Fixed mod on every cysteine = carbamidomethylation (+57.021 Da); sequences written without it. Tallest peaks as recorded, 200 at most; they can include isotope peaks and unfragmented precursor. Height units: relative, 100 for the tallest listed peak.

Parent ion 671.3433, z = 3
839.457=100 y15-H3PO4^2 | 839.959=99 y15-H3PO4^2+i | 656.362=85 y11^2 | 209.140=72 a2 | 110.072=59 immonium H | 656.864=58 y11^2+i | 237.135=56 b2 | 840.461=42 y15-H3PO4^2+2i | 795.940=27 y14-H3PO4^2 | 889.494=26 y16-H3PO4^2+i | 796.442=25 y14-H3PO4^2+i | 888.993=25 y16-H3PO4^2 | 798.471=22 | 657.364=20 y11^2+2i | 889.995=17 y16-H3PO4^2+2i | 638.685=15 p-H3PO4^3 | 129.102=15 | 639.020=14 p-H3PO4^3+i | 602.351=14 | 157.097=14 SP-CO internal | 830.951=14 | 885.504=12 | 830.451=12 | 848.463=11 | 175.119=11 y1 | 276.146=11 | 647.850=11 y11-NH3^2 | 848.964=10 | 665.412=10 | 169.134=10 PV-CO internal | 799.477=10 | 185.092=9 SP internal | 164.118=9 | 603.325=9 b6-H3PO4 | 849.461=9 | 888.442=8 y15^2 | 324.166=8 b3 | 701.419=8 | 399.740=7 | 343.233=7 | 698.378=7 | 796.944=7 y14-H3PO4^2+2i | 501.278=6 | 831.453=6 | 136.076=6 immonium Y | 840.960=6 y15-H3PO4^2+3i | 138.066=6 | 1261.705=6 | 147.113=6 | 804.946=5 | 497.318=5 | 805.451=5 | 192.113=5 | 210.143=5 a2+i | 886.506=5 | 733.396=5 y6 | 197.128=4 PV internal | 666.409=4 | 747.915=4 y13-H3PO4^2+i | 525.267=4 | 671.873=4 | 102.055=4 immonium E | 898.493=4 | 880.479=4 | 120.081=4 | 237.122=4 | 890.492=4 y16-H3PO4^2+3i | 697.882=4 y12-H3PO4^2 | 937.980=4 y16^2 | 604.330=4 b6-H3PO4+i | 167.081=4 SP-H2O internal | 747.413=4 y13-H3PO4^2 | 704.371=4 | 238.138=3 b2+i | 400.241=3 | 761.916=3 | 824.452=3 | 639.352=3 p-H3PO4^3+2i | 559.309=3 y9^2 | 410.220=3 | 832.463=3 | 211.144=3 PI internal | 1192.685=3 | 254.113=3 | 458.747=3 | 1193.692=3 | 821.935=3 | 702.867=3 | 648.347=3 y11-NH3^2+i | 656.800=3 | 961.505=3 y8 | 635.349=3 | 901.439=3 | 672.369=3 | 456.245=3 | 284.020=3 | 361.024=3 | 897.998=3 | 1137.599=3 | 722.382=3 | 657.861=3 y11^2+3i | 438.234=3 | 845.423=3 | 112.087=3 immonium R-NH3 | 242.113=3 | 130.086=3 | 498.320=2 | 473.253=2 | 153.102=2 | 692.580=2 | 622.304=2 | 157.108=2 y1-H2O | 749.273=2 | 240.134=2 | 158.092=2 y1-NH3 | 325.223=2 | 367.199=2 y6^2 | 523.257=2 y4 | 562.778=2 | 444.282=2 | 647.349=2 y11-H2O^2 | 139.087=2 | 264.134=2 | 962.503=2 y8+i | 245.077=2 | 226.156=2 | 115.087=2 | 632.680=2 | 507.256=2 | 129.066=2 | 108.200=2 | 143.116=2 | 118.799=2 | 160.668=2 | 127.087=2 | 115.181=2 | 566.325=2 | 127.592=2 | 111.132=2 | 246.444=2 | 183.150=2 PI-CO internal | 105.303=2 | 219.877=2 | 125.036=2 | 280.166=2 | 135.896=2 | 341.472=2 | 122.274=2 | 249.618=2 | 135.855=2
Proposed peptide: HVSPVT(ph)PPREVPIYANR - 99%
Mods: phosphorylation on T6
Formula: C87H139N26O27P
From protein: Disintegrin and metalloproteinase domain-containing protein 9 (ADAM9, Q13443)
Taxon: Homo sapiens
Residues the ladder does not order: P4-T6, E10-V11, P12-I13, Y14-N16

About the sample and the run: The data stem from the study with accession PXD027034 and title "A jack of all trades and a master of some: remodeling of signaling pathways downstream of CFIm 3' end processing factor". The sample is from Homo sapiens. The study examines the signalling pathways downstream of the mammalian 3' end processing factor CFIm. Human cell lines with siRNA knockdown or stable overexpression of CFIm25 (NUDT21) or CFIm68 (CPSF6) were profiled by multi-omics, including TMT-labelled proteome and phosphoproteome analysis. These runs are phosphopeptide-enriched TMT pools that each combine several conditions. The sample: material: cultured cells (cell line). Recorded on Q Exactive HF.